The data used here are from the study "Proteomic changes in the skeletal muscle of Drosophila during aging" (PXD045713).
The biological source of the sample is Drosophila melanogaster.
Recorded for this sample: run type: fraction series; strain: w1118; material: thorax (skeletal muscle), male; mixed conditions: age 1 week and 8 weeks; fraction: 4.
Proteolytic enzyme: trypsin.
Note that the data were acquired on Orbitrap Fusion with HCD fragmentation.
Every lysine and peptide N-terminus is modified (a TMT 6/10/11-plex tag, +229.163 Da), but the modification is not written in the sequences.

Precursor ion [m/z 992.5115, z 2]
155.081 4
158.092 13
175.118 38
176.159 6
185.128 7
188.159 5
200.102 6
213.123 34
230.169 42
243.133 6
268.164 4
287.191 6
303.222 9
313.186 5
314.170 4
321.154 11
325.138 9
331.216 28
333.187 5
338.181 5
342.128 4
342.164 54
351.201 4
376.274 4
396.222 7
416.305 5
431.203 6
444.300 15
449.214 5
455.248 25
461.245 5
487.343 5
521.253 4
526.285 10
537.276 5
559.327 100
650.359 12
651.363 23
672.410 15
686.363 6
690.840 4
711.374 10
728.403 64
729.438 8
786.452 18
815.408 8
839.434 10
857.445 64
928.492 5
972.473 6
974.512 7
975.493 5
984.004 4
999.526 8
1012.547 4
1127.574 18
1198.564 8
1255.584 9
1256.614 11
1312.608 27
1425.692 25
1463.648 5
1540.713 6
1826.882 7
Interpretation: TLDIGGPEDEPGIQSAR
Conf.: 99%
Bonds covered: 12 of 16; Measured neutral mass: 1983.008 Da; Order taken from the database: P7-E8, P11-I13, S15-A16
Fragment assignments: internal GP at 155.08; y1-NH3+ at 158.09; y1+ at 175.12; whole tag at 230.17; internal PGI at 268.16; a1+ at 303.22; b1+ at 331.22; y3+ at 333.19; internal PED at 342.13; internal PGIQ at 396.22; a2+ at 416.31; b2+ at 444.30; y4+ at 461.25; b3+ at 559.33; b4+ at 672.41; y7-NH3+ at 711.37; y7+ at 728.40; b5+ at 729.44; b6+ at 786.45; y8-H2O+ at 839.43; y8+ at 857.45; y9+ at 972.47; parent-NH3++ at 984.00; b8+ at 1012.55; b9+ at 1127.57; y11+ at 1198.56; y12+ at 1255.58; b10+ at 1256.61; y13+ at 1312.61; y14+ at 1425.69; y15+ at 1540.71